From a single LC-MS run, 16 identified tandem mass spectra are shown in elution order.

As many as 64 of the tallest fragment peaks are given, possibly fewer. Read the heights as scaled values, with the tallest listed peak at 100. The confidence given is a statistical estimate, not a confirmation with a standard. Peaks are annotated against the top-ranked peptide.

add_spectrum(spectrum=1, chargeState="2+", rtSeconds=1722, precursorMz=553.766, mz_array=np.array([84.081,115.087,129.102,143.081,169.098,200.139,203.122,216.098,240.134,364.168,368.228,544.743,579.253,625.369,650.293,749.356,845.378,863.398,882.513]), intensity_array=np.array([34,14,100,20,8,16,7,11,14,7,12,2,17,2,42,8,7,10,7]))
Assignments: 129.102 = y1-H2O | 650.293 = y6 | 84.081 = imm(K-NH3) | 143.081 = b2 | 579.253 = y5 | 115.087 = a2 | 863.398 = y8 | 749.356 = y7 | 845.378 = y8-H2O | 364.168 = y3
Proposed sequence: AATNVASQC[+57.0215]GK, probability 90% or AATNVGTQC[+57.0215]GK, probability 5%
More than one sequence is compatible with the scan.
Monoisotopic mass: 1105.5186 Da

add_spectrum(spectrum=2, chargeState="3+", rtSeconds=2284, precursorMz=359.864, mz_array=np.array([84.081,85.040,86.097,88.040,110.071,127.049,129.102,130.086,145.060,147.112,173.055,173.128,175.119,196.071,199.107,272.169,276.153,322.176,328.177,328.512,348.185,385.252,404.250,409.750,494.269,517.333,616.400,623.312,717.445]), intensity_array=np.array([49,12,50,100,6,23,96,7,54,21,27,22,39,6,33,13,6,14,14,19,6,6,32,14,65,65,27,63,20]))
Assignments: 88.040 = a1 | 129.102 = y1-H2O | 517.333 = y4 | 145.060 = a2 | 86.097 = imm(L/I) | 84.081 = imm(K-NH3) | 404.250 = y3 | 173.055 = b2 | 616.400 = y5 | 147.112 = y1 | 717.445 = y6 | 409.750 = y7²⁺ | 130.086 = y1-NH3 | 276.153 = y2
Proposed sequence: DGSTTVLKEK, probability 99%
Monoisotopic mass: 1076.5714 Da

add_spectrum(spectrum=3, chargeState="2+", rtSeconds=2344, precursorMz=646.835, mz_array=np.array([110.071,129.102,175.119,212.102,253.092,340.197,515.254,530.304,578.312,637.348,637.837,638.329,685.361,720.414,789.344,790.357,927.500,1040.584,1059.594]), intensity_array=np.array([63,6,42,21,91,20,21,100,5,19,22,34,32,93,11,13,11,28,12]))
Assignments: 253.092 = b2 | 110.071 = imm(H) | 175.119 = y1 | 638.329 = parent-NH3²⁺ | 685.361 = y6 | 1040.584 = y9 | 637.837 = parent-H2O²⁺ | 515.254 = y4 | 927.500 = y8 | 578.312 = y10²⁺
Proposed sequence: HDLNKGLPQDR, probability 99%
Monoisotopic mass: 1291.6633 Da

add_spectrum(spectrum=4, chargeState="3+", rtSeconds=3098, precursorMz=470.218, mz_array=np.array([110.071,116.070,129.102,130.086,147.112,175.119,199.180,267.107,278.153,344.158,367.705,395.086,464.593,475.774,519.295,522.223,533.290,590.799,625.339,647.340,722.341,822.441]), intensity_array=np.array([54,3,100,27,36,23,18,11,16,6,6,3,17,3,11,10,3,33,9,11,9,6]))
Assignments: 129.102 = y1-H2O | 110.071 = imm(H) | 147.112 = y1 | 130.086 = y1-NH3 | 278.153 = y2 | 267.107 = b2 | 522.223 = y4 | 722.341 = y6 | 344.158 = b5²⁺
Proposed sequence: HEYKESIDEMK, probability 99%
Monoisotopic mass: 1407.6340 Da

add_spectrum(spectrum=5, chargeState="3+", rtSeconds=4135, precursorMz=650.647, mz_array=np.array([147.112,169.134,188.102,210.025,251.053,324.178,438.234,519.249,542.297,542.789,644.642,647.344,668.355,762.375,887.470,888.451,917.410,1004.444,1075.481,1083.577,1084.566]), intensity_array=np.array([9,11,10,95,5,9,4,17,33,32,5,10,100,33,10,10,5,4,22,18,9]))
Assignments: 762.375 = y6 | 1075.481 = b11 | 519.249 = y4 | 647.344 = y5 | 324.178 = y5²⁺ | 644.642 = parent-H2O³⁺ | 917.410 = b9 | 1004.444 = b10 | 438.234 = y7²⁺
Proposed sequence: [-17.0265]-QGVYRGSGESALDKDQTR, probability 90%
Monoisotopic mass: 1948.9239 Da

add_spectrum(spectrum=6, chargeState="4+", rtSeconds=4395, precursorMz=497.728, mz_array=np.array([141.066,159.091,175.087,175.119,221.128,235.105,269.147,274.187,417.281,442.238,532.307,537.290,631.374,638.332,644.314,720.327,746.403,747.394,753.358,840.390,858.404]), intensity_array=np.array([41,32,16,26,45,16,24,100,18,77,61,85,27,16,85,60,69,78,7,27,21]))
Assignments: 537.290 = y4 | 159.091 = imm(W) | 840.390 = y7 | 175.119 = y1 | 269.147 = y4²⁺ | 638.332 = y5 | 753.358 = y6
Proposed sequence: ADFDQKQEWSDTPQHR, probability 90%
Monoisotopic mass: 1986.8820 Da

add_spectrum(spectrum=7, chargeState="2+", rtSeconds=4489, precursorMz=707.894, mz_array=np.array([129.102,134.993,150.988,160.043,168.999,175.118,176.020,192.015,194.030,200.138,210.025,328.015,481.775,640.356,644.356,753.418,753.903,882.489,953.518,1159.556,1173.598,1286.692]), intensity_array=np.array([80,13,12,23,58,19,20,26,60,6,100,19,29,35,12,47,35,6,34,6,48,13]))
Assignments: 1173.598 = y11 | 640.356 = y6 | 953.518 = y9 | 175.118 = y1 | 1286.692 = y12 | 882.489 = y8
Proposed sequence: KLGYAEIGTAHVR, probability 99%
Monoisotopic mass: 1413.7728 Da

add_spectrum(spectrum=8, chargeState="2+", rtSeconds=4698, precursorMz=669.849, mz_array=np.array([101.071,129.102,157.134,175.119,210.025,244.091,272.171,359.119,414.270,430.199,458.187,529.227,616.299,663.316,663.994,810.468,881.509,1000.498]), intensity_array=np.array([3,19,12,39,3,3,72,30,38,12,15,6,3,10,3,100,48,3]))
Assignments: 810.468 = y8 | 881.509 = y9 | 414.270 = y4 | 359.119 = b4 | 129.102 = y1-H2O | 458.187 = b5 | 529.227 = b6 | 244.091 = b3 | 101.071 = a2
Proposed sequence: AGDDVAPAVEPAVK, probability 90%
Monoisotopic mass: 1337.6827 Da

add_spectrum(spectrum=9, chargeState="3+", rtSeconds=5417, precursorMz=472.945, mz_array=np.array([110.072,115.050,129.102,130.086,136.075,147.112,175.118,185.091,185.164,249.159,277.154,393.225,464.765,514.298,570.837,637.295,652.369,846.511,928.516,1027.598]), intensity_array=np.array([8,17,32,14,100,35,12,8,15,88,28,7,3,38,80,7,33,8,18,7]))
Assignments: 136.075 = imm(Y) | 249.159 = a2 | 570.837 = y10²⁺ | 514.298 = y9²⁺ | 147.112 = y1 | 652.369 = y11²⁺ | 129.102 = y1-H2O | 277.154 = b2 | 928.516 = y8 | 130.086 = y1-NH3 | 464.765 = y8²⁺
Proposed sequence: LYIVQARPETVK, probability 90%
Monoisotopic mass: 1415.8136 Da

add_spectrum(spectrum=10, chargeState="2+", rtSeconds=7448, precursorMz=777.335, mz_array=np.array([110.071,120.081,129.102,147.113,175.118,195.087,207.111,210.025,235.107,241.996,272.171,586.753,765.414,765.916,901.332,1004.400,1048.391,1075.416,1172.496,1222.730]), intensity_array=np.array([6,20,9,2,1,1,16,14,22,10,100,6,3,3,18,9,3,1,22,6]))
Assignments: 272.171 = y2 | 235.107 = b2 | 1172.496 = y11 | 120.081 = imm(F) | 207.111 = a2 | 1004.400 = y9 | 586.753 = y11²⁺ | 175.118 = y1
Proposed sequence: SFFPAGEAEC[+57.0215]ADPR, probability 90%
Monoisotopic mass: 1552.6616 Da

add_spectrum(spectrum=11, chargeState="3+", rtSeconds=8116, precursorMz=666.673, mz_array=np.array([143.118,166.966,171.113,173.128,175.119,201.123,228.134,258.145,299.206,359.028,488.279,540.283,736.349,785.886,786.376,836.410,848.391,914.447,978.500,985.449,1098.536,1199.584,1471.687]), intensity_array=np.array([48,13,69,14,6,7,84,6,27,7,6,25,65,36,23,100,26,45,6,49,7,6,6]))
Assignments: 836.410 = y15²⁺ | 228.134 = b3 | 171.113 = b2 | 736.349 = y13²⁺ | 985.449 = y8 | 143.118 = a2 | 914.447 = y17²⁺ | 785.886 = y14²⁺ | 848.391 = y7 | 173.128 = internal VT-CO | 201.123 = internal VT | 1098.536 = y9 | 175.119 = y1 | 1199.584 = y10 | 258.145 = internal GVT | 488.279 = y4 | 1471.687 = y13
Proposed sequence: VAGVTVSNATLHNMDEIAR, probability 99%
Monoisotopic mass: 1997.0000 Da

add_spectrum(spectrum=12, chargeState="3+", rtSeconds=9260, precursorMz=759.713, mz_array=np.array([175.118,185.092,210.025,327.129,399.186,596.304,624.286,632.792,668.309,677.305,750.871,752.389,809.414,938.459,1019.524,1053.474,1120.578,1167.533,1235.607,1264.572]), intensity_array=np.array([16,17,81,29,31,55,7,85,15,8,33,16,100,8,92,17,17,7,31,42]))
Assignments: 809.414 = y9 | 632.792 = y13²⁺ | 596.304 = y6 | 1264.572 = y13 | 327.129 = internal PND | 1053.474 = y11 | 752.389 = y8 | 668.309 = y14²⁺ | 938.459 = y10 | 624.286 = y13-NH3²⁺ | 1167.533 = y12
Proposed sequence: GGVGLMVTGGIAPNDEGGVYSGAAK, probability 90%
Monoisotopic mass: 2276.1107 Da

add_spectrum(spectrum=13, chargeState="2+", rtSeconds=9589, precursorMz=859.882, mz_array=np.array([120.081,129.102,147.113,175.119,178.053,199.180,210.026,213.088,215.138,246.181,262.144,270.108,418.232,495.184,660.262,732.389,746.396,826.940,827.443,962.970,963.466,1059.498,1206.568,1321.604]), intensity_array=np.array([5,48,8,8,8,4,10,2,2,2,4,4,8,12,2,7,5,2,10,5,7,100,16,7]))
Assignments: 1059.498 = y9 | 1206.568 = y10 | 495.184 = b6-H2O | 175.119 = y1 | 1321.604 = y11 | 732.389 = y6 | 120.081 = imm(F) | 270.108 = internal GPD | 213.088 = internal PD | 660.262 = b7
Proposed sequence: AGGPDDFPDDVEELSR, probability 90%
Monoisotopic mass: 1717.7431 Da

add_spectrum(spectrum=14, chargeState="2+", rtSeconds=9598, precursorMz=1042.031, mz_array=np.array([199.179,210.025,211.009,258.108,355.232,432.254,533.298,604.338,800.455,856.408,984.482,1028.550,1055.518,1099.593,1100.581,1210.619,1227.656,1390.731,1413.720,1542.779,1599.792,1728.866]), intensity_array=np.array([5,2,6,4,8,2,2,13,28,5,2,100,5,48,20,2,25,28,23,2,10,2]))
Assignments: 1028.550 = y10 | 1099.593 = y11 | 800.455 = y8 | 1227.656 = y12 | 1413.720 = y13 | 604.338 = y6 | 1599.792 = y15 | 355.232 = b3 | 1055.518 = b9 | 856.408 = b7 | 199.179 = a2 | 258.108 = internal QE | 1542.779 = y14 | 432.254 = y4 | 533.298 = y5 | 1210.619 = y12-NH3 | 1728.866 = y16 | 984.482 = b8
Proposed sequence: LIQEGEWQAPMPVATGTVR, probability 99%
Monoisotopic mass: 2082.0568 Da

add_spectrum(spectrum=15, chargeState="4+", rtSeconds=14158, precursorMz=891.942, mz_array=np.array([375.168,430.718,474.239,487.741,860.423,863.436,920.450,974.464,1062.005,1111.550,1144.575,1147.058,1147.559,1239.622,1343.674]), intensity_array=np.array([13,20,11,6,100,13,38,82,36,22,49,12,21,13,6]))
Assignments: 860.423 = y8 | 974.464 = y9 | 1144.575 = y11 | 920.450 = b16²⁺ | 1062.005 = b19²⁺ | 1111.550 = b20²⁺ | 1147.559 = b21²⁺+i | 430.718 = y8²⁺ | 863.436 = b15²⁺ | 1239.622 = b23²⁺ | 375.168 = b3 | 1147.058 = b21²⁺ | 474.239 = b4 | 1343.674 = y13 | 487.741 = y9²⁺
Proposed sequence: DKMVEEMGLELITHVNPEGVAQGINPFTHGSSK, probability 90%
Monoisotopic mass: 3563.7389 Da

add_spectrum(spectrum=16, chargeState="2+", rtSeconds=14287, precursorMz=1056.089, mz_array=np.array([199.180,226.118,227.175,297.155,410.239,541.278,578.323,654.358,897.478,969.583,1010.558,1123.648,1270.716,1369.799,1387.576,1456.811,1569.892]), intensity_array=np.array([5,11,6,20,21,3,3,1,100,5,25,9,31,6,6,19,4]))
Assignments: 897.478 = y8 | 1270.716 = y11 | 1010.558 = y9 | 410.239 = internal PQAL | 297.155 = internal PQA | 1456.811 = y13 | 226.118 = internal PQ | 1123.648 = y10 | 227.175 = internal IL | 199.180 = internal IL-CO | 1569.892 = y14 | 541.278 = b5 | 654.358 = b6
Proposed sequence: LMPQALSVFILPPSQEALR with an M+1 precursor, probability 85% or LMPEALSVFILPPSQEALR, probability 5%
More than one sequence is compatible with the scan.
Monoisotopic mass: 2109.1656 Da

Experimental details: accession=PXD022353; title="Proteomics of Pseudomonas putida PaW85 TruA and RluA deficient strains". The sample derives from Pseudomonas putida KT2440. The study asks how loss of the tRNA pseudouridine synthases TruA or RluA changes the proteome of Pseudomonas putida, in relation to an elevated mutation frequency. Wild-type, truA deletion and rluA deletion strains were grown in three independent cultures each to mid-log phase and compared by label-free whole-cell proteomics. Recorded for this sample: strain: PaW85 (KT2440 isogenic); material: whole cells; genotype: wild type; medium: M9 glucose + casamino acids; time: mid-log phase. Digestion enzyme: trypsin. MS/MS acquired on LTQ Orbitrap XL.